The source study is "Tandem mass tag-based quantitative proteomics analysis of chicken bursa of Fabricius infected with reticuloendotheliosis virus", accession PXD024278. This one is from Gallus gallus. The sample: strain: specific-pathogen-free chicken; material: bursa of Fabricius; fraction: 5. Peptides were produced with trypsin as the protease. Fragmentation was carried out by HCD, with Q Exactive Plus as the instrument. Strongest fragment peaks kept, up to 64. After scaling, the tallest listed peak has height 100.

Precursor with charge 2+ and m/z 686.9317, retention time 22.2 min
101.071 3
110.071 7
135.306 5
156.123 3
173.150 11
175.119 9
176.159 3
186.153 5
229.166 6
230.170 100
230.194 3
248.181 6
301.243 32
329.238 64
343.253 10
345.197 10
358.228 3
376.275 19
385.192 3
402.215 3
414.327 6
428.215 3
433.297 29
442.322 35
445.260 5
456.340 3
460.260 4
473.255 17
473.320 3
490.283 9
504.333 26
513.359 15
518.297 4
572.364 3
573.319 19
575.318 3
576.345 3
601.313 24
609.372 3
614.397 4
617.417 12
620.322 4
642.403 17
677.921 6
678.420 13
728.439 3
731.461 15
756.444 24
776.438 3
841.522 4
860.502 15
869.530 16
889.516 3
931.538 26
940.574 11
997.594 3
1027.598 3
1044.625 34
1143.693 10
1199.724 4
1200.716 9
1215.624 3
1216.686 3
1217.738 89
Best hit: (tmt)-VIAENLAGK(tmt)
P(correct): 0.99
Also possible: n/a
Elemental formula: C56[13C]8H111N13[15N]2O17
Calculated monoisotopic mass: 1371.8491 Da
Explained intensity: 62%
Cleavages seen: 8 of 8
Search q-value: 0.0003
Neutral mass: 1371.849 Da
What each peak is: 230.170 (intact tag), 301.243 (a1), 329.238 (b1), 376.275 (y1), 414.327 (a2), 428.215 (int. IAEN), 433.297 (y2), 442.322 (b2), 504.333 (y3), 513.359 (b3), 617.417 (y4), 642.403 (b4), 677.921 (precursor-18^2), 678.420 (precursor-17^2), 731.461 (y5), 756.444 (b5), 860.502 (y6), 869.530 (b6), 931.538 (y7), 940.574 (b7), 997.594 (b8), 1027.598 (y8-17), 1044.625 (y8)